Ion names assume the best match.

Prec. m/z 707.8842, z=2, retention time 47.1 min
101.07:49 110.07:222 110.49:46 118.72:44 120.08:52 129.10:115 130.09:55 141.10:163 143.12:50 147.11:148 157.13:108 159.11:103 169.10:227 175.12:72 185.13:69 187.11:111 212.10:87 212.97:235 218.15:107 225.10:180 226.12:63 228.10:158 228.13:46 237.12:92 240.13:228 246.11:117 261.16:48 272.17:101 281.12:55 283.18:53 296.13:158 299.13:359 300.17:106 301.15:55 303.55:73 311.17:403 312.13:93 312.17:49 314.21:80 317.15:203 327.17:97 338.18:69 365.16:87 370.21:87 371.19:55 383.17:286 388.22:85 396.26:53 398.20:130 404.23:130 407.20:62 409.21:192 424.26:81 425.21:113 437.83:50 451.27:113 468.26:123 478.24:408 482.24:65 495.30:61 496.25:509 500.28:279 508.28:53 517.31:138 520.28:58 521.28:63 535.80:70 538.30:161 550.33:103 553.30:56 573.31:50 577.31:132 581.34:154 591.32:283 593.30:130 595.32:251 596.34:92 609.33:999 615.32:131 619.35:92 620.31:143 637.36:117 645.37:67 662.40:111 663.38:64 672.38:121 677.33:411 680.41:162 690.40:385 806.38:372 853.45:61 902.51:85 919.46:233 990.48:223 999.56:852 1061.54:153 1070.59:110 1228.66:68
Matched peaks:
* 147.11 = y1+
* 218.15 = y2+
* 404.23 = y3+
* 517.31 = y4+
* 902.51 = y8+
* 999.56 = y9+
* 500.28 = y9++
* 1070.59 = y10+
* 535.80 = y10++
* 1228.66 = y12+
* 187.11 = b2+
* 129.10 = y1-H2O+
* 130.09 = y1-NH3+
* 169.10 = b2-H2O+
* 226.12 = b3-H2O+
* 327.17 = b4-H2O+
* 398.20 = b5-H2O+
* 159.11 = a2+
* 101.07 = immonium Q
Call: VSGTAPSQAVLWAK, probability 0.99
Modifications: none | Formula: C64H103N17O19 | Share of listed intensity explained: 20% | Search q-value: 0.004 | Source protein: Nicotinate-nucleotide pyrophosphorylase [carboxylating] (QPRT, Q3T063) | Position in protein: 36-49 | Protein's organism: Bos taurus | Residues whose order the peaks leave open: V1-S2, G3-T4, S7-V10

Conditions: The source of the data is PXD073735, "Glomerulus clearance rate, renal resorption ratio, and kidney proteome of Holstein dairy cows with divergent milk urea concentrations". Source organism: Bos taurus. Recorded for this sample: strain: German Holstein; material: kidney cortex and medulla; medium: total mixed ration, 15% crude protein. Protein digestion was performed with trypsin. The mass spectrometer used for acquisition was Q Exactive HF.